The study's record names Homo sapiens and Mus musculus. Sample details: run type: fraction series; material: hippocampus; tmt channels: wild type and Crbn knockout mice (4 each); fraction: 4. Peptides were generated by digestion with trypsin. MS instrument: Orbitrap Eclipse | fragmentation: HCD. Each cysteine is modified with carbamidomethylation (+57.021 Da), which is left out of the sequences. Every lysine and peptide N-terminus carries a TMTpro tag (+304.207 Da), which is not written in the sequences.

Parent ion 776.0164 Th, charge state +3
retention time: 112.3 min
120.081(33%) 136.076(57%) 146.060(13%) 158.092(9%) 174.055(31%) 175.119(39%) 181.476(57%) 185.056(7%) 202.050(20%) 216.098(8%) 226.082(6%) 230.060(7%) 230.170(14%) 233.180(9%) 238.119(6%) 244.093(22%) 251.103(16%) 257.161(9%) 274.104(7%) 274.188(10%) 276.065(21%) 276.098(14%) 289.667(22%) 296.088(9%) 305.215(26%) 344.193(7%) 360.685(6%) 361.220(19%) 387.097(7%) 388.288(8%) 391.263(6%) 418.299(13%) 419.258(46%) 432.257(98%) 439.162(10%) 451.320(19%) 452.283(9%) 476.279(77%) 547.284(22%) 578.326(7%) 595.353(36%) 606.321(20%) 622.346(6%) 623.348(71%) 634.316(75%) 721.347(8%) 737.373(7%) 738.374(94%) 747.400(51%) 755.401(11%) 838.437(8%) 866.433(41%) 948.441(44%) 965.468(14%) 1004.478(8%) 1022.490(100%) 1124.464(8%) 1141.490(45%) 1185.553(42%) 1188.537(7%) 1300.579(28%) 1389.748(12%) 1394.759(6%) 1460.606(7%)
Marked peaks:
175.119	y1
274.188	y2
361.220	y3
432.257	y4
547.284	y5
634.316	y6
747.400	y7
965.468	y8
1022.490	y9
1185.553	y10
1300.579	y11
1460.606	y12
419.258	b1
476.279	b2
623.348	b3
738.374	b4
866.433	b5
1141.490	b7
158.092	y1-NH3
257.161	y2-NH3
344.193	y3-NH3
948.441	y8-NH3
1004.478	y9-H2O
606.321	b3-NH3
721.347	b4-NH3
1124.464	b7-NH3
391.263	a1
595.353	a3
838.437	a5
216.098	int. DQ-CO
244.093	int. DQ
274.104	int. SDA
276.065	int. CD
276.098	int. GW(diox)
439.162	int. YGW(diox)
120.081	immonium F
136.076	immonium Y
305.215	tag ion
Likeliest peptide: NGFDQCDYGW(diox)LSDASVR (90%)
PTMs: dioxidation on W10
Monoisotopic mass: 2325.0293 Da
Mass error: -0.8 ppm
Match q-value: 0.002